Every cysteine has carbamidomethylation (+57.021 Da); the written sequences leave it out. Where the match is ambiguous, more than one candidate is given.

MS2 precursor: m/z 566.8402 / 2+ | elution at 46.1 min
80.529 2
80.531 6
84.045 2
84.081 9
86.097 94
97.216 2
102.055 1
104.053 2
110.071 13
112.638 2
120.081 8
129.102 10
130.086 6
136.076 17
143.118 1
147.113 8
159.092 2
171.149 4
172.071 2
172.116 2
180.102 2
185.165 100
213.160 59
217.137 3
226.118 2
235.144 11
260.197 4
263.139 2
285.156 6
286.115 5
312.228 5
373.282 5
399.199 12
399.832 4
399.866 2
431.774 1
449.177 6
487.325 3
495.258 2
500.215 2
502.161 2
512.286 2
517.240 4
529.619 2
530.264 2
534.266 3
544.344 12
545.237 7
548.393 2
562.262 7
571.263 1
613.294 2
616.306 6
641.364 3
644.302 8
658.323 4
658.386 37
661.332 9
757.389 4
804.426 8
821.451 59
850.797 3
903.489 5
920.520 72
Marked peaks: 147.113: y(1), 260.197: y(2), 373.282: y(3), 487.325: y(4), 544.344: y(5), 658.386: y(6), 821.451: y(7), 920.520: y(8), 213.160: b(2), 312.228: b(3), 129.102: y(1)-H2O, 130.086: y(1)-NH3, 641.364: y(6)-NH3, 804.426: y(7)-NH3, 903.489: y(8)-NH3, 185.165: a(2), 172.071: internal NG, 235.144: internal VY-CO, 263.139: internal VY, 285.156: internal GNL, 286.115: internal NGN, 399.199: internal NGNL, 449.177: internal YNGN, 84.081: immonium K-NH3, 86.097: immonium L/I, 136.076: immonium Y
Putative IDs: {"LVVYNGNLIK": "99%"}
Modifications: none
Mass error: +0.6 ppm
Cleavages seen: 8 of 9
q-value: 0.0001
Order not fixed by the main ion series: L1-V2

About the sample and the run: This sample is of Schistosoma mansoni origin. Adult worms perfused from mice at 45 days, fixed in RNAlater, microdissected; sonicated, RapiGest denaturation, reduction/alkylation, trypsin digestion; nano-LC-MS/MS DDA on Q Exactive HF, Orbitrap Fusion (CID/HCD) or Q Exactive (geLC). Sample details: material: esophageal fragment; time: adult, 45 days after mouse infection. Proteins were subjected to digestion with trypsin.